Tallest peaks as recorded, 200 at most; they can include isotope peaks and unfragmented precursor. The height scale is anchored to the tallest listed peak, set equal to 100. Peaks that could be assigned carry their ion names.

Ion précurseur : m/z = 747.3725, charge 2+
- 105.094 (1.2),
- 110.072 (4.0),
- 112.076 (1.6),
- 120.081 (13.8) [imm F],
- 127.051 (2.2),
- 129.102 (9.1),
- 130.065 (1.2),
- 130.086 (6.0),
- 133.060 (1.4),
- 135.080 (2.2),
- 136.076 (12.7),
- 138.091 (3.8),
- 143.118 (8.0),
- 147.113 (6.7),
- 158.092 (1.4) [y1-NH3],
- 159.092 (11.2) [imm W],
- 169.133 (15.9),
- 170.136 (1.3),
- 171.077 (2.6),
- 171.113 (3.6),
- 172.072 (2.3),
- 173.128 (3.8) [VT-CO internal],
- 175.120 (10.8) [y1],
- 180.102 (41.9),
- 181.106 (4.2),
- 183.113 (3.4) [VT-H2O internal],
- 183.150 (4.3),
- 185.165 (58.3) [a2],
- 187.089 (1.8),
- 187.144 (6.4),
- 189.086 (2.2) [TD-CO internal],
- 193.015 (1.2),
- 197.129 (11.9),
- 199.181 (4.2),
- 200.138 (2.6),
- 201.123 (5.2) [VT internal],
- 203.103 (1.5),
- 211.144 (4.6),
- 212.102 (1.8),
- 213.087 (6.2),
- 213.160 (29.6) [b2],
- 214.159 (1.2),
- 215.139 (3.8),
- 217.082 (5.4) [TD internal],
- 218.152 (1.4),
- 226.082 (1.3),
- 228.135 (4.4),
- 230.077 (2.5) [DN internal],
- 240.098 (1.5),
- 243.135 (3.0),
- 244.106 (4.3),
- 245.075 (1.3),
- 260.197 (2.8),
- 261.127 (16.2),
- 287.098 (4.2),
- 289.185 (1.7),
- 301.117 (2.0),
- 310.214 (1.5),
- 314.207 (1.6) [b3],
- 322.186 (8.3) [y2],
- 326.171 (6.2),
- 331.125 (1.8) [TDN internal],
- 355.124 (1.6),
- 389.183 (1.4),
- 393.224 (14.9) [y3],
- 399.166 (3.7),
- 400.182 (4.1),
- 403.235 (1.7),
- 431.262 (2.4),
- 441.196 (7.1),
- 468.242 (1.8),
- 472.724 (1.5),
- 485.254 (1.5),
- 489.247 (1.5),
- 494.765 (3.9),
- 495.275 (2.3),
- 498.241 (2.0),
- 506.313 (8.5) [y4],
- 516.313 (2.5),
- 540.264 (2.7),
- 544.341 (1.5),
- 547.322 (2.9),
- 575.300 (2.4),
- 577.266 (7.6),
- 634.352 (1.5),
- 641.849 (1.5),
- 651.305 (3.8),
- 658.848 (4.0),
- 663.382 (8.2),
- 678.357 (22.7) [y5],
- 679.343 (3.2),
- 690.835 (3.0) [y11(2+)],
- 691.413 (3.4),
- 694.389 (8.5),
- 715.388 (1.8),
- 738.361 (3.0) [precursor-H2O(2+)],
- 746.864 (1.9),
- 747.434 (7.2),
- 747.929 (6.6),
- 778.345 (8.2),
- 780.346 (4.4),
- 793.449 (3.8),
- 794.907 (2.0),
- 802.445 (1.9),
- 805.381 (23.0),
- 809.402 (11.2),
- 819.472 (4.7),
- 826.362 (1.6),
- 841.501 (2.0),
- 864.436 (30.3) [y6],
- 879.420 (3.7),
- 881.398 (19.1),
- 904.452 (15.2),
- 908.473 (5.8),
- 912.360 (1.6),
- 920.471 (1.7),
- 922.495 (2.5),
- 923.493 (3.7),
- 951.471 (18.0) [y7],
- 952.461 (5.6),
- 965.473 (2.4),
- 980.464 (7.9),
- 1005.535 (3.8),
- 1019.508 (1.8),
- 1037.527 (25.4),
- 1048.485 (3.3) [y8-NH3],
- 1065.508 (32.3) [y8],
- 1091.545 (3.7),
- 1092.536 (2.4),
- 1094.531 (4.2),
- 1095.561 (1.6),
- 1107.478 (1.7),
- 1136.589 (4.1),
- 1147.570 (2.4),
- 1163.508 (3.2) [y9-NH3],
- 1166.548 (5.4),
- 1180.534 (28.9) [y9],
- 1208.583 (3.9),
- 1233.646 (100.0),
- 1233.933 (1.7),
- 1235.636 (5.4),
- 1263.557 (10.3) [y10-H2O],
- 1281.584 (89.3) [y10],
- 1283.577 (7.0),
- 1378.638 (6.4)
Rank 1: LVTDNSWD[Carbamidomethyl]IAFR (90%)
PTMs: carbamidomethylation on D8
Elemental formula: C67H100N18O21
Monoisotopic mass: 1492.7310 Da
Protein: Hypothetical lipoprotein (Fjoh_0248, A5FND4)
Observed mass: 1492.730 Da
Order taken from the database: none

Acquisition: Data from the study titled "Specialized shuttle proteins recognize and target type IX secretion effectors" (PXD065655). The sample is from Flavobacterium johnsoniae. Enzyme used for proteolysis: trypsin. The mass spectrometer used for acquisition was Q Exactive Plus. Fragments with a clear isotope pattern were recalculated as singly charged ions.